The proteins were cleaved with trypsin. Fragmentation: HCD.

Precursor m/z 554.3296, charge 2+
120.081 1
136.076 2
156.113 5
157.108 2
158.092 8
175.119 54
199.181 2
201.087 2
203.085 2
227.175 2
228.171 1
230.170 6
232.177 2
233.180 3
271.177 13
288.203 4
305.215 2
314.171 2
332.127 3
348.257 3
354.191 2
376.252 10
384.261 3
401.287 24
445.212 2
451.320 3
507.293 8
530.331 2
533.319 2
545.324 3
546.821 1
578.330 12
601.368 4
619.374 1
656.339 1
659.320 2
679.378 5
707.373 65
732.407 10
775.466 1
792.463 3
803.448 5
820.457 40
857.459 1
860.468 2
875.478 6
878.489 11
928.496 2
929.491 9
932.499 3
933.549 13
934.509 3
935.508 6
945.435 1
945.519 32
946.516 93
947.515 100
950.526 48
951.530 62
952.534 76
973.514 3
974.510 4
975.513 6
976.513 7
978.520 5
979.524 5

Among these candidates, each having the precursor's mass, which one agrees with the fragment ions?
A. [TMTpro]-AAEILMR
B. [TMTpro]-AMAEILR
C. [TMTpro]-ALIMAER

Option B.

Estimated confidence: 99%
Assignments: b4 707.373 | y1 175.119 | b5 820.457 | y3 401.287 | y2-NH3 271.177 | b6 933.549 | b3 578.330 | b1 376.252 | y6 732.407 | y1-NH3 158.092 | b2 507.293 | a4 679.378 | y5 601.368 | y2 288.203 | int MAE 332.127 | precursor-H2O^2 545.324 | y3-NH3 384.261 | a5 792.463 | a1 348.257 | y1-H2O 157.108 | y4 530.331 | cleaved tag 305.215 | int MAEI 445.212 | int AEI 314.171